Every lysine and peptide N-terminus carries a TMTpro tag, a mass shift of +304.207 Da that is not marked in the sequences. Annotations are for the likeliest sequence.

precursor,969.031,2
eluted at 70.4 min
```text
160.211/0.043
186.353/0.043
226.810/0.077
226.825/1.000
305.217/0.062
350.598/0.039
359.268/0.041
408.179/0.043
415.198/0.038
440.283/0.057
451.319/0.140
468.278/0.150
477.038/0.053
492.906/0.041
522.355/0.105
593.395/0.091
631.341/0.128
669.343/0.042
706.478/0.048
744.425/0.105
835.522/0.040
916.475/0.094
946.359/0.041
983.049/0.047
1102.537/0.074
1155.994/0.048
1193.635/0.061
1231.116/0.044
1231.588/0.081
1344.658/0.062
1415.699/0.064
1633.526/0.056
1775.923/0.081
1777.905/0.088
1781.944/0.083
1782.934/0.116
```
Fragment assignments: y1 +K = 451.319, y2 +A = 522.355, y3 +A = 593.395, y4 +I = 706.478, y5 +E = 835.522, y9 = 1193.635, b1 +Y = 468.278, b2 +Y = 631.341, b3 +L = 744.425, b5 +GN[Deamidated] = 916.475, b7 +AD = 1102.537, b8 +E = 1231.588, b9 +I = 1344.658, b10 +A = 1415.699, a1 = 440.283, intact tag = 305.217
Best match: YYLGN[Deamidated]ADEIAAK
Certainty: 0.95
PTMs: deamidation on N5
Molecular formula: C76[13C]14H139N15[15N]4O27
Monoisotopic mass: 1936.0439 Da
Order not fixed by the main ion series: G4-N5, A6-D7

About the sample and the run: Digest: trypsin. For these measurements the instrument was Orbitrap Fusion Lumos.